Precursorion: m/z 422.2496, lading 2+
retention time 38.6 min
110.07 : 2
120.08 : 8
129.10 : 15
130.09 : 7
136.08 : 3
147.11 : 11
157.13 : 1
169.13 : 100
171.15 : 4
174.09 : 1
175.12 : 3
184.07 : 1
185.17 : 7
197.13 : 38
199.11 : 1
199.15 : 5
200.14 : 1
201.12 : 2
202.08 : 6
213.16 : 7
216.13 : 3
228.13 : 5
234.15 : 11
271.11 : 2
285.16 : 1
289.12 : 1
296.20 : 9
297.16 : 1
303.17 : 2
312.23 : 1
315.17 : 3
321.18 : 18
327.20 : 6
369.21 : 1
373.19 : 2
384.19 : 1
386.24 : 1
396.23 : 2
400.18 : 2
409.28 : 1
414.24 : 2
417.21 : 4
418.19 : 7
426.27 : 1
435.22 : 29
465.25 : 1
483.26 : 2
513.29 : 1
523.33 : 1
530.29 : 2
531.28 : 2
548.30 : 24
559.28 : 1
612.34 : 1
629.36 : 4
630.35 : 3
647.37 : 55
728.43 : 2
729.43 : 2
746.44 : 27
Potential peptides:
1. PVVINSSK | 0.99
Modified residues: none
Elemental formula: C37H66N10O12
Monoisotopic mass: 842.4862 Da
Intensity explained: 92%
Bond coverage: 7 of 7
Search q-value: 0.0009
Neutral mass: 842.485 Da
Specificity: one end was not made by the enzyme
Labelled peaks: 169.13 -> a2; 647.37 -> y6; 197.13 -> b2; 435.22 -> y4; 746.44 -> y7; 548.30 -> y5; 321.18 -> y3; 129.10 -> y1-18; 147.11 -> y1; 234.15 -> y2; 296.20 -> b3; 213.16 -> internal-VI; 418.19 -> y4-17; 130.09 -> y1-17; 185.17 -> internal-VI-28; 327.20 -> internal-VIN; 202.08 -> internal-NS; 228.13 -> internal-IN; 199.15 -> internal-VV; 629.36 -> y6-18; 171.15 -> internal-VV-28; 417.21 -> y4-18; 630.35 -> y6-17; 216.13 -> y2-18; 315.17 -> internal-INS; 303.17 -> y3-18; 530.29 -> y5-18; 531.28 -> y5-17; 414.24 -> internal-VINS; 271.11 -> internal-NSS-18; 728.43 -> y7-18; 312.23 -> internal-VVI; 200.14 -> internal-IN-28; 297.16 -> internal-INS-18; 409.28 -> b4; 426.27 -> internal-VVIN; 184.07 -> internal-NS-18; 289.12 -> internal-NSS; 523.33 -> b5; 174.09 -> internal-NS-28

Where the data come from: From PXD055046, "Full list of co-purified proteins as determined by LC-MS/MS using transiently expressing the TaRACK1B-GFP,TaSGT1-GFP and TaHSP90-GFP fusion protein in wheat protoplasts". The sample comes from Triticum aestivum. Sample conditions: material: protoplasts; genotype: transient expression of TaSGT1-GFP; treatment: bait TaSGT1-GFP; time: 16 h after transfection; extract: immunoprecipitation eluate. Proteolysis was carried out with trypsin. Precursor fragmentation: HCD.